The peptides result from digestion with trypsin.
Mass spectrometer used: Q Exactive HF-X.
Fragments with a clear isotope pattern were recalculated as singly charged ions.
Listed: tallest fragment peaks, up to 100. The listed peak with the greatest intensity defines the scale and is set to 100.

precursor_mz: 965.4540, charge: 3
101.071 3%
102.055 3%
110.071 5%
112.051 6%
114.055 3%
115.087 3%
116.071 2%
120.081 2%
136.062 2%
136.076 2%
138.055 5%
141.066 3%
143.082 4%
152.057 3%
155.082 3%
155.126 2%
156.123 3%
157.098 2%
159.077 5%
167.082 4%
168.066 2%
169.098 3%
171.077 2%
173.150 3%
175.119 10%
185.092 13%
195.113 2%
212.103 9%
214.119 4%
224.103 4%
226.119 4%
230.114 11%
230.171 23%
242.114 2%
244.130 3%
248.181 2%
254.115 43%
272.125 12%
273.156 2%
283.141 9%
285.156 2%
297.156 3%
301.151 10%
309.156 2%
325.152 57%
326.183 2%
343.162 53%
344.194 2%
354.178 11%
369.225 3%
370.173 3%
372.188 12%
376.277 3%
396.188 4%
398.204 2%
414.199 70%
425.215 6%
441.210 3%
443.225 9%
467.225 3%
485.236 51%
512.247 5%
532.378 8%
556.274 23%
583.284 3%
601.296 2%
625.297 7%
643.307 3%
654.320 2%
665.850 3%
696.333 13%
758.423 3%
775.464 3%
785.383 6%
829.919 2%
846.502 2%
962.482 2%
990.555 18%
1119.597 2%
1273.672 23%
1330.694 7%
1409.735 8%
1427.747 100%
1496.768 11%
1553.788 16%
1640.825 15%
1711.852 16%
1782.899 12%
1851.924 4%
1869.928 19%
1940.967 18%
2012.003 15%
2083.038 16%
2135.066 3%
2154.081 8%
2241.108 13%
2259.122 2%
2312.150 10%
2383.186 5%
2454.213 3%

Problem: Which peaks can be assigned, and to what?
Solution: y1 +R 175.12, y2 +K(tmt) 532.38, y5 +GGE 775.46, y6 +A 846.50, y8 +GS 990.56, y9 +E 1119.60, y11 +PG 1273.67, y12 +G 1330.69, y12^2 665.85, y13 +P 1427.75, b1 +(ac)-A 114.06, b2 +A 185.09, b3 +S 272.13, b4 +A 343.16, b5 +A 414.20, b6 +A 485.24, b7 +A 556.27, b8 +S 643.31, b10 +AA 785.38, y13-18 1409.74, y14-98 1496.77, y15-98 1553.79, y16-98 1640.83, y17-98 1711.85, y18-98 1782.90, y19-98 1869.93, y20-98 1940.97, y21-98 2012.00, y22-98 2083.04, y23-98 2154.08, y24-98 2241.11, y25-98 2312.15, y26-98 2383.19, y27-98 2454.21, b2-18 167.08, b3-18 254.12, b4-18 325.15, b5-18 396.19, b6-18 467.23, b8-18 625.30, b9-18 696.33, a2 157.10, a3 244.13, internal AA-28 115.09, internal AS-18 141.07, internal AA 143.08, internal PG 155.08, internal AS 159.08, internal GPG 212.10, internal AAA 214.12, internal ASA 230.11, internal AAAA 285.16, internal ASAA 301.15, internal PGPG 309.16, imm(E) 102.06, cleaved tag 230.17

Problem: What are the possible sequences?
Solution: {"(ac)-AASAAAASAAAASAASGS(ph)PGPGEGSAGGEK(tmt)R": 0.98}

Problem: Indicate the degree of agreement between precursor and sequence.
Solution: The calculated value is m/z 965.4541, and the resulting error is -0.2 ppm.

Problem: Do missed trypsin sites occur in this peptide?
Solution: 1 left uncut: after K30.